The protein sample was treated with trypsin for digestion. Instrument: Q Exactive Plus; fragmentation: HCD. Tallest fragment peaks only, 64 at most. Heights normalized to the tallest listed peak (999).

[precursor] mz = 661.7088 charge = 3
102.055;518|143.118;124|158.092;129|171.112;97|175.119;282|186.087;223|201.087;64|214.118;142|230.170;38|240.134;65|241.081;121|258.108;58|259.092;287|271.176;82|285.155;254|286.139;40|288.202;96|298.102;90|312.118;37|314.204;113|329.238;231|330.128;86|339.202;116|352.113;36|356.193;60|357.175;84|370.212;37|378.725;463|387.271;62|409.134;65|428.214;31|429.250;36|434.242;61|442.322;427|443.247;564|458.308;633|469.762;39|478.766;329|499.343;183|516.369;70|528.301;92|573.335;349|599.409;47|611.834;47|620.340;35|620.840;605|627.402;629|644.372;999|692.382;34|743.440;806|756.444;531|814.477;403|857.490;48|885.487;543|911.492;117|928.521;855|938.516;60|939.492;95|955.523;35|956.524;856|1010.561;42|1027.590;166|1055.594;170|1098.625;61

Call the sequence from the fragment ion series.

Precursor: m/z 661.7088; charge: 3+; neutral mass: 1982.105 Da.

The y series is read from the C-terminus and starts from water plus a proton (19.018):
y1 175.119: +156.101 = R
y2 288.202: +113.083 = L/I
y3 387.271: +99.069 = V
y4 458.308: +71.037 = A
y5 573.335: +115.027 = D
y6 644.372: +71.037 = A
y7 743.440: +99.068 = V
y8 814.477: +71.037 = A
y9 928.521: +114.044 = N
y10 1027.590: +99.069 = V
y11 1098.625: +71.035 = A
Taking the last y ion from MH+ leaves 884.49 = an unassigned stretch

Reading from the N-terminal end, the b series starts at a proton (1.007):
b1 329.238: +328.231 = V with the terminal +229.16
b2 442.322: +113.084 = L/I
b3 499.343: +57.021 = G
b4 627.402: +128.059 = Q
b5 756.444: +129.042 = E
b6 885.487: +129.043 = E
b7 956.524: +71.037 = A
b8 1055.594: +99.070 = V

The matched peptide is (tmt)-VIGQEEAVNAVADAVIR, calculated mass 1982.100 Da. The masses do not tell L from I, so that choice is not read from the ladders.

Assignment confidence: very strong
Peak assignments: 644.372 [y6]; 956.524 [b7]; 928.521 [y9]; 743.440 [y7]; 458.308 [y4]; 627.402 [b4]; 885.487 [b6]; 756.444 [b5]; 102.055 [E immonium]; 442.322 [b2]; 814.477 [y8]; 573.335 [y5]; 259.092 [int. EE]; 175.119 [y1]; 285.155 [int. AVN]; 329.238 [b1]; 186.087 [int. GQ]; 499.343 [b3]; 1055.594 [b8]; 1027.590 [y10]; 214.118 [int. VN]; 158.092 [y1-NH3]; 143.118 [int. IG-CO]; 241.081 [int. EE-H2O]; 911.492 [y9-NH3]; 171.112 [int. IG]; 288.202 [y2]; 939.492 [b7-NH3]; 330.128 [int. EEA]; 357.175 [int. AVAD]; 271.176 [y2-NH3]; 201.087 [int. EA]; 387.271 [y3]; 1098.625 [y11]; 938.516 [b7-H2O]; 356.193 [int. AVNA]; 258.108 [int. QE]; 857.490 [a6]; 599.409 [a4]; 1010.561 [y10-NH3]; 286.139 [int. VAD]; 230.170 [intact tag]; 312.118 [int. EEA-H2O]; 428.214 [int. IGQE]